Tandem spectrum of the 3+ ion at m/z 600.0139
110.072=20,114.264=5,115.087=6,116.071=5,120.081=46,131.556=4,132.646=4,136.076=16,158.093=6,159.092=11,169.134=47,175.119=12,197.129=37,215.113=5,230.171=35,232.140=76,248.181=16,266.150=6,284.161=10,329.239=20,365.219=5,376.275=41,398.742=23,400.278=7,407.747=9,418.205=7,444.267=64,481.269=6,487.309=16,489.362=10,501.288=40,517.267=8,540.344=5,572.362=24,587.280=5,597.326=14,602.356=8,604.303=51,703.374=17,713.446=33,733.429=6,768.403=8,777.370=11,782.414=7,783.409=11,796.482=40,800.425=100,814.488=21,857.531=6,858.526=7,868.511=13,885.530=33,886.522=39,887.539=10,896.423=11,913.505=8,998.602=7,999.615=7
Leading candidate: (tmt)-VN(deam)GVLTALPVSVADGR - very high, 99%
Calculated mass: 1797.0199 Da; Species: Homo sapiens; Precursor neutral mass: 1797.020 Da; Order not shown by the fragments: V4-L5, A13-D14
Annotated peaks:
110.072=20 [?],114.264=5 [?],115.087=6 [?],116.071=5 [?],120.081=46 [?],131.556=4 [?],132.646=4 [?],136.076=16 [?],158.093=6 [y1-NH3],159.092=11 [?],169.134=47 [internal PV-CO],175.119=12 [y1],197.129=37 [internal PV],215.113=5 [y2-NH3],230.171=35 [whole tag],232.140=76 [y2],248.181=16 [?],266.150=6 [internal PVS-H2O],284.161=10 [internal PVS],329.239=20 [b1],365.219=5 [?],376.275=41 [?],398.742=23 [?],400.278=7 [?],407.747=9 [?],418.205=7 [y4],444.267=64 [b2],481.269=6 [?],487.309=16 [?],489.362=10 [?],501.288=40 [b3],517.267=8 [y5],540.344=5 [?],572.362=24 [?],587.280=5 [y6-NH3],597.326=14 [?],602.356=8 [?],604.303=51 [y6],703.374=17 [y7],713.446=33 [b5],733.429=6 [?],768.403=8 [?],777.370=11 [?],782.414=7 [y8-H2O],783.409=11 [y8-NH3],796.482=40 [b6-H2O],800.425=100 [y8],814.488=21 [b6],857.531=6 [a7],858.526=7 [?],868.511=13 [b7-NH3],885.530=33 [b7],886.522=39 [?],887.539=10 [?],896.423=11 [?],913.505=8 [y9],998.602=7 [b8],999.615=7 [?]

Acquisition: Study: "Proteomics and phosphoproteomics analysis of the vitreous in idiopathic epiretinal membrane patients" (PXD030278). The origin of the sample is Homo sapiens. Conditions of this sample: material: vitreous humor. Protein digestion was performed with trypsin. Run on Orbitrap Exploris 480, fragmented with HCD.